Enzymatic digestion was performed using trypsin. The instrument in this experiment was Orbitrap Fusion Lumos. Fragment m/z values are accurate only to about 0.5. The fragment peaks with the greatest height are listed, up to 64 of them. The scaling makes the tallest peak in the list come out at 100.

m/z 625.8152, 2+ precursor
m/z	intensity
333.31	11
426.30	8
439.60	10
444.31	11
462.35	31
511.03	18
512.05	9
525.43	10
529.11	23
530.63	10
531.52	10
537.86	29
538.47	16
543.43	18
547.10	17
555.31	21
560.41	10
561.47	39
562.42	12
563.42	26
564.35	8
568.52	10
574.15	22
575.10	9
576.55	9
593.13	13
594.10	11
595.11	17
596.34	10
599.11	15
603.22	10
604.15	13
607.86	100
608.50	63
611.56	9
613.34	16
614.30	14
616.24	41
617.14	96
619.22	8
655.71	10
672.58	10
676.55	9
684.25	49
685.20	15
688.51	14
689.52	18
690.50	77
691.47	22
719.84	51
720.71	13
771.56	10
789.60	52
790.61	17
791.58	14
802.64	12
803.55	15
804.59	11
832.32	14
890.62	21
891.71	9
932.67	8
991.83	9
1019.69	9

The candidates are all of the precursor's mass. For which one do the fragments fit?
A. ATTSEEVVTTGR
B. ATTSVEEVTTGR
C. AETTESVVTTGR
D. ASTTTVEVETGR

Candidate D. Matched b and y ions stand at 4 for A, 4 for B, 5 for C and 9 for D.

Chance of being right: 0.99
Explained peaks:
| m/z | ion |
|---|---|
| 333.31 | y3 |
| 444.31 | b5-H2O |
| 462.35 | y4 or b5 |
| 543.43 | b6-H2O or y5-H2O |
| 547.10 | y10²⁺ |
| 561.47 | y5 or b6 |
| 617.14 | precursor-H2O²⁺ |
| 690.50 | y6 |
| 691.47 | y6 M+1 |
| 771.56 | b8-H2O or y7-H2O |
| 789.60 | y7 |
| 790.61 | y7 M+1 |
| 890.62 | y8 |
| 891.71 | y8 M+1 |
| 1019.69 | b10 |